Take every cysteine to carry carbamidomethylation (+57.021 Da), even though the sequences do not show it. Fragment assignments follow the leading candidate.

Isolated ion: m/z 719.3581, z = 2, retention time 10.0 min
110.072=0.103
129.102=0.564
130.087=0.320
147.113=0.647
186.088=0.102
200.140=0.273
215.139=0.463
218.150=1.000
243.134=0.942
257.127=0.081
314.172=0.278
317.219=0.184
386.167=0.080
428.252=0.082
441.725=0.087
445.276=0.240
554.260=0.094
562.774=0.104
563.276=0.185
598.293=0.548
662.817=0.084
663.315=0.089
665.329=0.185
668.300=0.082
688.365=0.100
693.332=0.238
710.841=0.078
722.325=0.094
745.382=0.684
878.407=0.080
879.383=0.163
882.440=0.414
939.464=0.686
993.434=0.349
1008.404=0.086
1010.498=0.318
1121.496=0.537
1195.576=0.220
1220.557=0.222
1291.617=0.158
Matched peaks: 147.113: y1, 218.150: y2, 317.219: y3, 445.276: y4, 688.365: y7, 745.382: y8, 882.440: y9, 441.725: y9^2, 939.464: y10, 1010.498: y11, 562.774: y12^2, 1195.576: y13, 598.293: y13^2, 662.817: y14^2, 243.134: b2, 314.172: b3, 693.332: b7, 878.407: b10, 993.434: b11, 1121.496: b12, 1220.557: b13, 1291.617: b14, 129.102: y1-H2O, 130.087: y1-NH3, 200.140: y2-H2O, 428.252: y4-NH3, 554.260: y12-NH3^2, 215.139: a2, 710.841: parent-NH3^2, 186.088: int. AN, 257.127: int. ANA, 386.167: int. EANA, 110.072: immonium H, 663.315: y14^2 13C
What it could be:
#1 IEANAGHGGADQVAK, 99%
Modified residues: none
Chemical formula: C59H96N20O22
Mass error: +0.6 ppm
Intensity explained: 93%
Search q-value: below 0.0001
Source protein: prolyl oligopeptidase (pep, Q1DAS8)
Protein positions: 645-659
Organism: Myxococcus xanthus

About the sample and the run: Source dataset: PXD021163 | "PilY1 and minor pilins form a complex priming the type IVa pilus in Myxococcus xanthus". The sample under study is from Myxococcus xanthus DK 1622. Experimental condition: strain: DK1622 derivative. Peptides were produced with trypsin as the protease. Measurements were performed with Q Exactive as the instrument.